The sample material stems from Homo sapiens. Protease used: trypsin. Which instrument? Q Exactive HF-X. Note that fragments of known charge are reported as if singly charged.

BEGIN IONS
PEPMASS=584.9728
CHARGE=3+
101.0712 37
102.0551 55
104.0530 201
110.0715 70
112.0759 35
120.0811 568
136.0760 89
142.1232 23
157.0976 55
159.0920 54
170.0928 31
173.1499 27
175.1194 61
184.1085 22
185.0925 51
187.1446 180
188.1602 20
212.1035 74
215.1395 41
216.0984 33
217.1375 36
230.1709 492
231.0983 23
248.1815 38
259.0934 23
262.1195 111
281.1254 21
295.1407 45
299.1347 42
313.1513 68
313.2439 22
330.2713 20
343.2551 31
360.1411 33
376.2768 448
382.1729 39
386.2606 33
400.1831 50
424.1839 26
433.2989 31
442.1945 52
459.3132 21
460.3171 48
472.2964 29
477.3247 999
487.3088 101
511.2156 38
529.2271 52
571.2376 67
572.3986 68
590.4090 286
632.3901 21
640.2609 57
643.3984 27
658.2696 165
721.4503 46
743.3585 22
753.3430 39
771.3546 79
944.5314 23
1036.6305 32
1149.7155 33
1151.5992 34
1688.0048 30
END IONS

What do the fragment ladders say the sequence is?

Charge 3+ and m/z 584.9728 put the neutral mass of the precursor at 1751.897 Da.

y series | from C-terminus | start H2O + H+ (19.018):
y1 376.2768: +357.2590 = K(+229.16)
y2 477.3247: +101.0479 = T
y3 590.4090: +113.0843 = L/I
y4 721.4503: +131.0413 = M
Whole peptide (MH+) minus the last y ion: 1031.45 = a gap of unknown composition

b series (read from the N-terminus; start 1.007, a proton):
b2 185.0925: +184.0852 = possibly P + S
b3 299.1347: +114.0422 = N
b4 400.1831: +101.0484 = T
b5 529.2271: +129.0440 = E
b6 658.2696: +129.0425 = E
b7 771.3546: +113.0850 = L/I

Given the precursor mass, the b ion at 771.3546 and the y ion at 721.4503 break bonds that are 261.11 apart: possibly F + N

Result: [184.0852]NTEEL[261.11]MLTK[+229.1629], incomplete where a mass is shown. Read L as L or I.

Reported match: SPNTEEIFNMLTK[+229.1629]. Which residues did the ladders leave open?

184.0852 Da is SP, whose residues add up to 184.085.
261.11 Da is FN, whose residues add up to 261.111.
Calculated mass 1751.897 Da; observed 1751.897 Da.

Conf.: 0.99
Peak identities:
- immonium E, 102.0551
- immonium M, 104.0530
- immonium F, 120.0811
- a2, 157.0976
- int. PN-CO, 184.1085
- b2, 185.0925
- int. LT-CO, 187.1446
- int. PN, 212.1035
- int. LT, 215.1395
- int. NT, 216.0984
- whole tag, 230.1709
- int. TE, 231.0983
- int. EE, 259.0934
- int. FN, 262.1195
- b3-H2O, 281.1254
- int. PNT-H2O, 295.1407
- b3, 299.1347
- int. PNT, 313.1513
- int. TEE, 360.1411
- y1, 376.2768
- b4-H2O, 382.1729
- b4, 400.1831
- int. PNTE, 442.1945
- y2-H2O, 459.3132
- y2, 477.3247
- b5-H2O, 511.2156
- b5, 529.2271
- int. PNTEE, 571.2376
- y3-H2O, 572.3986
- y3, 590.4090
- b6-H2O, 640.2609
- b6, 658.2696
- y4, 721.4503
- a7, 743.3585
- b7-H2O, 753.3430
- b7, 771.3546